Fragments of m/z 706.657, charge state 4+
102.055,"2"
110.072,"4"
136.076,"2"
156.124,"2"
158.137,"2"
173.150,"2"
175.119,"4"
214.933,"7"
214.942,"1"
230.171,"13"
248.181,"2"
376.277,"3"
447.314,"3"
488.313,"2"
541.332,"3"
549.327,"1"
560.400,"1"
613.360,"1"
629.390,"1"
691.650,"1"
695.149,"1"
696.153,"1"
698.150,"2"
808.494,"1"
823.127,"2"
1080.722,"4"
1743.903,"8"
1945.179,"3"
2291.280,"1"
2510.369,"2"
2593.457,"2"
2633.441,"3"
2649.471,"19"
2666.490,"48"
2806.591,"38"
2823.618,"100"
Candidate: [+229.1629]-FRPLNESEVNRGDK[+229.1629]YIAK[+229.1629]
Est. probability: 0.90
Chemical formula: C118[13C]12H210N31[15N]3O35
Explained intensity: 48%
Taxon: Homo sapiens
Peaks accounted for: 102.055 -> imm E | 136.076 -> imm Y | 230.171 -> whole tag | 376.277 -> y1 | 447.314 -> y2 | 541.332 -> y10^3 | 560.400 -> y3 | 613.360 -> y12^3 | 1080.722 -> y5 | 1743.903 -> b13 | 2291.280 -> y16 | 2823.618 -> p

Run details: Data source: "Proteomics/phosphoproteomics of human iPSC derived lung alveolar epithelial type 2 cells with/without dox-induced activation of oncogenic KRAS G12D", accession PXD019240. Organism of origin: Homo sapiens. Recorded for this sample: strain: iPSC line with NKX2-1 GFP and SFTPC tdTomato reporters; material: iPSC-derived alveolar epithelial type 2 cells; genotype: doxycycline-inducible KRAS G12D in AAVS1; extract: whole proteome; tmt mix: doxycycline vs vehicle. Protease: trypsin. The spectra were recorded on Q Exactive HF-X. Peaks come from MaxQuant's processed lists, in which most multiply charged fragments are given as 1+.